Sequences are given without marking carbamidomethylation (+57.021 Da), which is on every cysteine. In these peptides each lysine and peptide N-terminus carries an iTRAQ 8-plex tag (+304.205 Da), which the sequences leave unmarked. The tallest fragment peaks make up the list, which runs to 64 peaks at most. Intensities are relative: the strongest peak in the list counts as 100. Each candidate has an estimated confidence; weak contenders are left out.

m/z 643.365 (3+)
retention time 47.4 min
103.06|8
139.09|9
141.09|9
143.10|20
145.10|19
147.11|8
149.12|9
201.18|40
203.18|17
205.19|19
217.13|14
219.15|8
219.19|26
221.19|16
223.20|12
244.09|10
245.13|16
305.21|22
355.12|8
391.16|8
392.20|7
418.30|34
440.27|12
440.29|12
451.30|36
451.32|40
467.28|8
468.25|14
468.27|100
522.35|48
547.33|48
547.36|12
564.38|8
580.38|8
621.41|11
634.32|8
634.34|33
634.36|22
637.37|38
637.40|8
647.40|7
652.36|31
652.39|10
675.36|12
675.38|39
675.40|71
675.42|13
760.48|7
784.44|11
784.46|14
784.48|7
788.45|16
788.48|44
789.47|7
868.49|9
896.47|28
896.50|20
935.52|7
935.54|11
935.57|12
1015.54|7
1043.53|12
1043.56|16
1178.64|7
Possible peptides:
  LEQLFQDEVAK | 99%
Calculated mass: 1927.0876 Da
Intensity explained: 31%
Bond coverage: 8 of 10
Species: Felis catus
Measured neutral mass: 1927.073 Da
Order not shown by the fragments: Q6-D7, E8-V9
Peak assignments: 675.40 (b3); 547.33 (b2); 522.35 (y2); 788.48 (b4); 451.32 (y1); 637.37 (precursor-H2O(3+)); 418.30 (b1); 305.21 (intact tag); 935.54 (b5); 391.16 (int FQD); 1178.64 (b7); 647.40 (a3)

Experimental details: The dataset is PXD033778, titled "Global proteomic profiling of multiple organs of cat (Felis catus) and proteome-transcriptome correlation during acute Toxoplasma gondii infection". Sample from Felis catus. Sample details: time: 7 days post-infection. Protease for the digest: trypsin. Spectra were acquired on TripleTOF 5600.